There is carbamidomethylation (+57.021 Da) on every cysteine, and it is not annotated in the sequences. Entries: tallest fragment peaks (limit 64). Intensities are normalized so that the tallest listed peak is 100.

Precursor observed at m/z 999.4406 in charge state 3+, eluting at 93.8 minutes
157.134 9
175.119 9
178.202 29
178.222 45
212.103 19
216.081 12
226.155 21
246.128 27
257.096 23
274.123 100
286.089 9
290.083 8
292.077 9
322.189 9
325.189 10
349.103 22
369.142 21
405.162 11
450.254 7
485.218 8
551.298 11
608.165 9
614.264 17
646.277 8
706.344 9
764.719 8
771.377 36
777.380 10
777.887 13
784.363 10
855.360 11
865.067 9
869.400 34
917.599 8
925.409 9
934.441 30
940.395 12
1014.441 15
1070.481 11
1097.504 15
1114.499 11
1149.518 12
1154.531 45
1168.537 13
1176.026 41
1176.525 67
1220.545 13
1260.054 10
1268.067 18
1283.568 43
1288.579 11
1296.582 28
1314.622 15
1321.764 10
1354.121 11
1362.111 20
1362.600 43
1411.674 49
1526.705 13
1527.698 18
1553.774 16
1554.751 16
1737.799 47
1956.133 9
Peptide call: LCMGPSPNLCEPNN[+0.9840]KEGYYGYTGAFR (confidence 0.85) / LCMGPSPNLCEPN[+0.9840]NKEGYYGYTGAFR (confidence 0.10)
The peaks do not settle the modification site.
Elemental formula: C130H190N34O42S3 | Error: +2.0 ppm | Bonds covered: 17 of 25 | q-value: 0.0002 | Precursor neutral mass: 2995.300 Da | Residues whose order the peaks leave open: L1-C2, P5-S6, P7-N8, L9-E11, P12-N13, G20-Y21, G23-A24
Peak assignments (best match): y1 = 175.12; internal PN = 212.10; a2 = 246.13; b2 = 274.12; internal CE = 290.08; internal CM = 292.08; y2 = 322.19; internal PNL = 325.19; internal CMG = 349.10; b3 = 405.16; y4 = 450.25; internal PNLC = 485.22; y5 = 551.30; internal PNLCE = 614.26; b6 = 646.28; y12++ = 706.34; y7 = 771.38; y15++ = 869.40; y16-NH3++ = 925.41; y8 = 934.44; y18++ = 1070.48; y9 = 1097.50; y10 = 1154.53; y20++ = 1176.03; y20++ isotope = 1176.53; y22++ = 1268.07; y11 = 1283.57; y23++ = 1296.58; y24++ = 1362.11; y12 = 1411.67; y13 = 1526.71; y13 isotope = 1527.70; y15 = 1737.80

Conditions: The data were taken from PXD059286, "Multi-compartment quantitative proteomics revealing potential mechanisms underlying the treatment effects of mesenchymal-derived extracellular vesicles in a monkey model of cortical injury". Species: Macaca mulatta. The sample: material: depleted plasma; health: cortical injury of primary motor cortex; time: 14 days after injury (before second infusion). Digestion protease: trypsin. The instrument was Orbitrap Fusion Lumos, and the fragmentation method was HCD.